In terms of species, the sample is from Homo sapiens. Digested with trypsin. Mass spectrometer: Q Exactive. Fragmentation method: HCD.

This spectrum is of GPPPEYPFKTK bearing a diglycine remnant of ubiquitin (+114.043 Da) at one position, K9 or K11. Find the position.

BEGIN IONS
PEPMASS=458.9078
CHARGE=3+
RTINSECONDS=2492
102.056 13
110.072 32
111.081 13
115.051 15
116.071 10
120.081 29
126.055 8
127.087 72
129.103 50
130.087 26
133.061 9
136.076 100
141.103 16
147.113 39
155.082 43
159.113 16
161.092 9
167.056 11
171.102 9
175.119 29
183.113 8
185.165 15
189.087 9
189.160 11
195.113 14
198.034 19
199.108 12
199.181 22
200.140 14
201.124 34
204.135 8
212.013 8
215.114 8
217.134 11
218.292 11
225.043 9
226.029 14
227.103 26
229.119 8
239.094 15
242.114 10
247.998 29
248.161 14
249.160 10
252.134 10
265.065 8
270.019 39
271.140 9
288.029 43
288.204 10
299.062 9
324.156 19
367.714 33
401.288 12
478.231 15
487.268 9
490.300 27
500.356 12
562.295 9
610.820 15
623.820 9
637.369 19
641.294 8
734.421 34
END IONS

The modification sits at K9, so the peptide is GPPPEYPFK[GG]TK. Ion(s) y1 at 147.113 and y2 at 248.161: match for K9, no match for K11.

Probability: 99%
Fragment annotation: 102.056 [immonium E], 116.071 [y2-NH3^2], 120.081 [immonium F], 127.087 [a2], 129.103 [y1-H2O], 130.087 [y1-NH3], 136.076 [immonium Y], 147.113 [y1], 155.082 [b2], 195.113 [PP internal], 199.108 [PE-CO internal], 227.103 [PE internal], 248.161 [y2], 252.134 [b3], 324.156 [PPE internal], 367.714 [y5^2], 478.231 [b5], 487.268 [PFK[GG] internal], 490.300 [y3], 562.295 [y8^2], 610.820 [y9^2], 637.369 [y4], 641.294 [b6], 734.421 [y5]